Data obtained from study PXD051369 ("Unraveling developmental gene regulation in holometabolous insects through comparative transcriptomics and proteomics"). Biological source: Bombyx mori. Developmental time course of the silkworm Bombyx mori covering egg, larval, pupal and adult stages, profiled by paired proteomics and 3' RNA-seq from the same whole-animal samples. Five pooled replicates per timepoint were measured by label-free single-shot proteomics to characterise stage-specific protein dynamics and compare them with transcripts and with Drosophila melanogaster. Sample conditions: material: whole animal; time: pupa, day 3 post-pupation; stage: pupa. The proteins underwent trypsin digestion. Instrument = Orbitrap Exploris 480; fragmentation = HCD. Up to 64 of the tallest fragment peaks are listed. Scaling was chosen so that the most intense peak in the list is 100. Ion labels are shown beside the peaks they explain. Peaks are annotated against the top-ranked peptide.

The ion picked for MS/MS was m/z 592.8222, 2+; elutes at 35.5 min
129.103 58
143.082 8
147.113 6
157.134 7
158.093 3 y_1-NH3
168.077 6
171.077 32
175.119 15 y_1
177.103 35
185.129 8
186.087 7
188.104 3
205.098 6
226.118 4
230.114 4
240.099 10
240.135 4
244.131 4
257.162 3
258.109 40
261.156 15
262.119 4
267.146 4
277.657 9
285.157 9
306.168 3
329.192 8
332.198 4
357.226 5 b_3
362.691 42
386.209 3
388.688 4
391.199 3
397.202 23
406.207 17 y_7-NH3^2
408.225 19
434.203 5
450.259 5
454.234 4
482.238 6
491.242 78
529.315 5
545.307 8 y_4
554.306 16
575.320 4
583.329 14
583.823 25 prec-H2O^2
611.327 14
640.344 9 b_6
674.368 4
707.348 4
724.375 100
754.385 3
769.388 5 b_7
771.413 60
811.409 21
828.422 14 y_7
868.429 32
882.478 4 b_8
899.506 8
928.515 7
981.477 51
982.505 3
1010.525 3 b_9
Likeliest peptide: LSRPADELQR, probability 0.90
Bonds covered: 5 of 9; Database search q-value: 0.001; Neutral mass: 1183.630 Da